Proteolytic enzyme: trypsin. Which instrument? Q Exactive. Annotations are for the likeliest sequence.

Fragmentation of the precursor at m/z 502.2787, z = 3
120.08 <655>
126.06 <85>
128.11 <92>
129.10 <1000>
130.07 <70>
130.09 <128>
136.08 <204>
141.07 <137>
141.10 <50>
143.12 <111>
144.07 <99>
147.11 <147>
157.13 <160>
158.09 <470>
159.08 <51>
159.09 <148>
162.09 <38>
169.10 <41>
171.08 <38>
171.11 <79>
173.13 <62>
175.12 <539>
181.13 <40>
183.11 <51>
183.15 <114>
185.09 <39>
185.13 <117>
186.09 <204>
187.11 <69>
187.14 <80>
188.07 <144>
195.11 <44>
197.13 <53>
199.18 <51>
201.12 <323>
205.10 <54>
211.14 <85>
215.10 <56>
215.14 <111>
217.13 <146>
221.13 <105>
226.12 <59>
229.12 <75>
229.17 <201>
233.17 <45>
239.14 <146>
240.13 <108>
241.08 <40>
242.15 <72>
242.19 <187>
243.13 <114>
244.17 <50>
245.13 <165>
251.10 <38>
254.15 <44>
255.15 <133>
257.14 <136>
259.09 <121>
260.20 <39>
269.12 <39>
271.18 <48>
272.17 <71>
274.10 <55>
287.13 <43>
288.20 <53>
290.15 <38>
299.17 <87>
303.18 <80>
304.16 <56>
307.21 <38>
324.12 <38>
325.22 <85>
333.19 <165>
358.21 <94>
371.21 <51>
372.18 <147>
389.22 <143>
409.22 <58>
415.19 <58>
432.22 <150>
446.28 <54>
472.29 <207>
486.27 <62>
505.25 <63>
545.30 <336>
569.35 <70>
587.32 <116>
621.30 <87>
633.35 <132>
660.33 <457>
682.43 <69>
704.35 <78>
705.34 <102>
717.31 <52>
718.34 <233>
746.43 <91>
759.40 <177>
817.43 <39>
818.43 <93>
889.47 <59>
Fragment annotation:
m/z 175.12: y1
m/z 304.16: y2
m/z 432.22: y3
m/z 545.30: y4
m/z 660.33: y5
m/z 759.40: y6
m/z 242.19: b2
m/z 389.22: b3
m/z 195.11: b3^2
m/z 486.27: b4
m/z 633.35: b5
m/z 746.43: b6
m/z 158.09: y1-NH3
m/z 287.13: y2-NH3
m/z 415.19: y3-NH3
m/z 325.22: b3-CH4SO
m/z 371.21: b3-H2O
m/z 569.35: b5-CH4SO
m/z 682.43: b6-CH4SO
m/z 358.21: PFI internal
m/z 120.08: imm(F)
Top hit: KLM(ox)PFIVDLQER (near certain, 99%)
Molecular formula: C68H113N17O19S; Monoisotopic mass: 1503.8119 Da; Precursor mass error: +1.5 ppm; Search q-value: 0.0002; Neutral mass: 1503.814 Da; Order taken from the database: K1-L2